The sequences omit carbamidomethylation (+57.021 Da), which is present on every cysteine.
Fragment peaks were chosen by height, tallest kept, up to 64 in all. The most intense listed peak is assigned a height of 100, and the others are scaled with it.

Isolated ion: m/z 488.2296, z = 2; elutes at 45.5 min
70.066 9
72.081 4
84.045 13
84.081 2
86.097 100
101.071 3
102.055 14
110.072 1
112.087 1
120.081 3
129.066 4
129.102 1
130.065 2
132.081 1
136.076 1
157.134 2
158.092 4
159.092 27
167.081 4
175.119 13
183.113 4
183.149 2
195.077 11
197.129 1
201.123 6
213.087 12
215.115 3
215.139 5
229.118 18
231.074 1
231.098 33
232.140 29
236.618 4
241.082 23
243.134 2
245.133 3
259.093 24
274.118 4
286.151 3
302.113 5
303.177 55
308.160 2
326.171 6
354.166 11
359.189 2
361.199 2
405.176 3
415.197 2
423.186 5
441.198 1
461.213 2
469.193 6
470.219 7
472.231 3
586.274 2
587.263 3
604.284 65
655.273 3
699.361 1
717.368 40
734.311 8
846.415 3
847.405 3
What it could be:
#1 EELDWAGR [near certain, 99%]
Formula: C42H62N12O15
Monoisotopic mass: 974.4458 Da
Mass error: -1.1 ppm
Backbone bonds with an ion: 7 of 7
Precursor neutral mass: 974.445 Da
Ion assignments:
E-H2O immonium	84.045
L/I immonium	86.097
internal-AG-CO	101.071
a1	102.055
R-NH3 immonium	112.087
internal-AG	129.066
y1-NH3	158.092
W immonium	159.092
y1	175.119
internal-LD-CO	201.123
y2-NH3	215.115
internal-EL-CO	215.139
internal-LD	229.118
a2	231.098
y2	232.140
y4-NH3^2	236.618
b2-H2O	241.082
internal-EL	243.134
y4^2	245.133
b2	259.093
internal-DW-CO	274.118
y3-NH3	286.151
internal-DW	302.113
y3	303.177
b3-H2O	354.166
y6^2	359.189
y7-NH3^2	415.197
b4-H2O	469.193
y4-NH3	472.231
y5-H2O	586.274
y5-NH3	587.263
y5	604.284
b5-H2O	655.273
y6-H2O	699.361
y6	717.368
y7	846.415

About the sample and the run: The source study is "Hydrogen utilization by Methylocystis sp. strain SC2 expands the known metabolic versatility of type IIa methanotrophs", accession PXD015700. Sample source (organism): Methylocystis hydrogenophila. enzyme=trypsin. For these measurements the instrument was Q Exactive.